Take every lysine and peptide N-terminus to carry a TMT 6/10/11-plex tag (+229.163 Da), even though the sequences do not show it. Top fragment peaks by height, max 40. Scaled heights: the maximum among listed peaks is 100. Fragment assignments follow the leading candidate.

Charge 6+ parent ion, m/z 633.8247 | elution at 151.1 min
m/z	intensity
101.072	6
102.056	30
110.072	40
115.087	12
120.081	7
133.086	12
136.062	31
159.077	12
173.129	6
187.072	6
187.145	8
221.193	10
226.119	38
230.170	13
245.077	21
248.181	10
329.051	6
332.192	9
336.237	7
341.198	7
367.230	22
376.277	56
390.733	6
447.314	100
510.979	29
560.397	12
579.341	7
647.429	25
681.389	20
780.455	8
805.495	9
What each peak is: imm. Q at 101.072 | imm. E at 102.056 | imm. H at 110.072 | internal-TG at 159.077 | internal-AD at 187.072 | internal-PQ at 226.119 | cleaved tag at 230.170 | internal-DE at 245.077 | b_4-H2O²⁺ at 332.192 | b_4²⁺ at 341.198 | b_1 at 367.230 | y_1 at 376.277 | b_5²⁺ at 390.733 | y_2 at 447.314 | y_3 at 560.397 | y_4 at 647.429 | b_4 at 681.389 | b_5 at 780.455 | y_6 at 805.495
Best match: HLSNVSSTGSIDM(+15.99)VDS(+79.97)PQLATLADEVSASLAK
Conf.: toss-up, 45%
Alternative assignments: HLSNVSS(+79.97)TGSIDM(+15.99)VDSPQLATLADEVSASLAK (long shot, 10%); HLSNVS(+79.97)STGSIDM(+15.99)VDSPQLATLADEVSASLAK (long shot, 10%); HLSNVSSTGS(+79.97)IDM(+15.99)VDSPQLATLADEVSASLAK (long shot, 10%)
Measured neutral mass: 3796.905 Da

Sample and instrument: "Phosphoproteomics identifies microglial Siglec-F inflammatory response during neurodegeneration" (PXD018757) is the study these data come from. Source species: Mus musculus. Digested with trypsin. Spectra were acquired by HCD fragmentation.